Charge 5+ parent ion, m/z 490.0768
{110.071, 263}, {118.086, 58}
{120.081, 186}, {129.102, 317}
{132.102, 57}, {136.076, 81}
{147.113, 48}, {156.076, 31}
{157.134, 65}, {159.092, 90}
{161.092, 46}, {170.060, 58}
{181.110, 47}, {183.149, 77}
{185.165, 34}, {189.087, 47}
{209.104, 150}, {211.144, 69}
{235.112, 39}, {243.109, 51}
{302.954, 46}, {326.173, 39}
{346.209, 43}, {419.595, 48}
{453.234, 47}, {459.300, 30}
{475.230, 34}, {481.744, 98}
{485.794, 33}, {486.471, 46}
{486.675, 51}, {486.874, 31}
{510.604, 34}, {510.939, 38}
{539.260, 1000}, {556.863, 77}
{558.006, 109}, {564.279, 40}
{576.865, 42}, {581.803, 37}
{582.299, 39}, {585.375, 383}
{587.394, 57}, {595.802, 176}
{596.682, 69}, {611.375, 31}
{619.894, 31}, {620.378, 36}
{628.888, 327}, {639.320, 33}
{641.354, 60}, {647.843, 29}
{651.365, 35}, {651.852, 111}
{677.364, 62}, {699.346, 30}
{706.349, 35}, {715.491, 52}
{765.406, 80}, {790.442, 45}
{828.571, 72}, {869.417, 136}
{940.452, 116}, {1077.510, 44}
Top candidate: HAYTRYLGDLSGGQVLKKIAQK
Confidence in the match: 99%
Elemental formula: C110H180N32O31 | Calculated mass: 2445.3492 Da | Error: -0.7 ppm | Bond coverage: 13 of 21 | Taxon: Homo sapiens | Observed mass: 2445.348 Da
Identified fragments:
- b9^2, 539.26
- y11^2, 585.38
- y12^2, 628.89
- y1-18, 129.10
- immonium H, 110.07
- b10^2, 595.80
- b2, 209.10
- b8^2, 481.74
- immonium Y, 136.08
- y10^2, 556.86
- y7, 828.57
- y5, 587.39
- y6, 715.49
- int GGQ, 243.11
- p-17^5, 486.68
- y12^3, 419.60
- y1, 147.11
- b7^2, 453.23
- a2, 181.11
- p-18^5, 486.47
- b9, 1077.51
- y3, 346.21
- y11-17^2, 576.87
- y12-17^2, 620.38
- b11^2, 639.32
- y12-18^2, 619.89
- p-17^5 iso1, 486.87
- y4, 459.30

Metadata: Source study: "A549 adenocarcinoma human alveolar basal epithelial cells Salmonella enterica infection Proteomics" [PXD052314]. Species in the dataset: Escherichia coli and Homo sapiens. Protease treatment was omitted before the peptides were measured. Fragment spectra were generated by HCD and measured on Orbitrap Exploris 480.